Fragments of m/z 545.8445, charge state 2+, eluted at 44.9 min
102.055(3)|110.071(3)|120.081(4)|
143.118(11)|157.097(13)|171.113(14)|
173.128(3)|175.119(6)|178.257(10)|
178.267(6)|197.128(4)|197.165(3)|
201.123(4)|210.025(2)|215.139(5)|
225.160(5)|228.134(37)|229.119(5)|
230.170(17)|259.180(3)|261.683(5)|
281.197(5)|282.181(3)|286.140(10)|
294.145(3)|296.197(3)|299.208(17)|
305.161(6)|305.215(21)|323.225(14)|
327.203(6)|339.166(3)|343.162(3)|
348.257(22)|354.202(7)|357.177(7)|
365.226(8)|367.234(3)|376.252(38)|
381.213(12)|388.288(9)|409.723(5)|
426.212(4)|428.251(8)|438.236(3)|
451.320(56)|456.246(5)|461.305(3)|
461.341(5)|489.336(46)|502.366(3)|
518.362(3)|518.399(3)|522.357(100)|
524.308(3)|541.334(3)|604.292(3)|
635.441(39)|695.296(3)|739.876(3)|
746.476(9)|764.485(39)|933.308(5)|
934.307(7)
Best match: GLGVEIAK[TMTpro] - firm
Modified residues: a TMTpro tag on K8 | Share of listed intensity explained: 56% | Measured neutral mass: 1089.674 Da | Order taken from the database: G1-L2
Assigned peaks:
mz,ion
102.055,imm(E)
143.118,a2
157.097,internal GV
171.113,b2
201.123,internal VE-CO
228.134,b3
229.119,internal VE
286.140,internal GVE
299.208,a4
305.215,tag ion
327.203,b4
428.251,a5
438.236,b5-H2O
451.320,y1
456.246,b5
522.357,y2
635.441,y3
746.476,y4-H2O
764.485,y4

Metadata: The sample was obtained from Mus musculus. Conditions of this sample: material: heart. Enzymatic digestion was performed using trypsin. Note that the data were acquired on Orbitrap Fusion Lumos with HCD fragmentation.